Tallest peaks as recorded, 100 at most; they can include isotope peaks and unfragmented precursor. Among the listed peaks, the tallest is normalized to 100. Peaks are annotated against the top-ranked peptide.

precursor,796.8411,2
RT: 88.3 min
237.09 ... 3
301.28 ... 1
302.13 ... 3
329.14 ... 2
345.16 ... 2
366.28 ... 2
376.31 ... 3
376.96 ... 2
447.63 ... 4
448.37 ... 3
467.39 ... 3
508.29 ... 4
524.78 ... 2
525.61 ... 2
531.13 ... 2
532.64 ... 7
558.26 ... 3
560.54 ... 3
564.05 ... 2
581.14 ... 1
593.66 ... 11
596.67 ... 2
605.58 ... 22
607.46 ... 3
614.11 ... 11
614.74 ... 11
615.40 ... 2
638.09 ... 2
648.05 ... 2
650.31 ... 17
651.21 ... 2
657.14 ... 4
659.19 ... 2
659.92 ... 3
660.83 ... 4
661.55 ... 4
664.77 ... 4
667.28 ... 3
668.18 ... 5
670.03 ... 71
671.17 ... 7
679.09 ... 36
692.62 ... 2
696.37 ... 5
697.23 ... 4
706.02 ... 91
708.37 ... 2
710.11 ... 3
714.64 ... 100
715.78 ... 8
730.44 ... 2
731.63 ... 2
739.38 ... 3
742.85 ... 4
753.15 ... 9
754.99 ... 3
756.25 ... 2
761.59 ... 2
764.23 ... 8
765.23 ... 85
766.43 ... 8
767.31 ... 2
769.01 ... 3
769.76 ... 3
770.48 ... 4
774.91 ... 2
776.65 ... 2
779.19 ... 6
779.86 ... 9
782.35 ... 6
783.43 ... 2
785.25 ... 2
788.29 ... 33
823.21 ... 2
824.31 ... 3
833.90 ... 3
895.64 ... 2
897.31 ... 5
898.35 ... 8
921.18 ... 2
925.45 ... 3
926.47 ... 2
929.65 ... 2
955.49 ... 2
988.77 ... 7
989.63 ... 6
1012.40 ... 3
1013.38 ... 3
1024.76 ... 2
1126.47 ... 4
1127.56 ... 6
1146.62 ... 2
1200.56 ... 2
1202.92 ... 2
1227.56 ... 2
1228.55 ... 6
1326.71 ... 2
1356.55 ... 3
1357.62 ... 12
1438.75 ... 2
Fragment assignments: 237.09 (y2) | 366.28 (y3) | 467.39 (y4) | 508.29 (b2) | 650.31 (b3-H2O) | 651.21 (b3-H2O 13C) | 668.18 (b3) | 696.37 (y6) | 788.29 (precursor-H2O 2+) | 824.31 (y7) | 897.31 (b5) | 925.45 (y8) | 926.47 (y8 13C) | 1012.40 (b6) | 1126.47 (b7) | 1227.56 (b8) | 1356.55 (b9)
Top candidate: [+229.1629]-DYC[+57.0215]TQDNTEAF
Posterior probability: 90%
Modifications: a TMT 6/10/11-plex tag on the N-terminus and carbamidomethylation on C3; Formula: C64[13C]4H98N15[15N]O26S; Calculated monoisotopic mass: 1591.6663 Da; Explained intensity: 13%; Protein: 40S ribosomal protein S12 (PAPYR_5805, A0ABQ8UL29); Order not shown by the fragments: D1-Y2, A10-F11

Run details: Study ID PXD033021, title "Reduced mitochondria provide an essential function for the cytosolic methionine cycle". Sample origin: Paratrimastix pyriformis. The sample: material: cells; tmt channels: differential centrifugation subcellular fractions (LOPIT). The digest was prepared with trypsin. The mass spectrometer used was Orbitrap Fusion, with CID as the fragmentation method. Fragment m/z values are accurate only to about 0.5.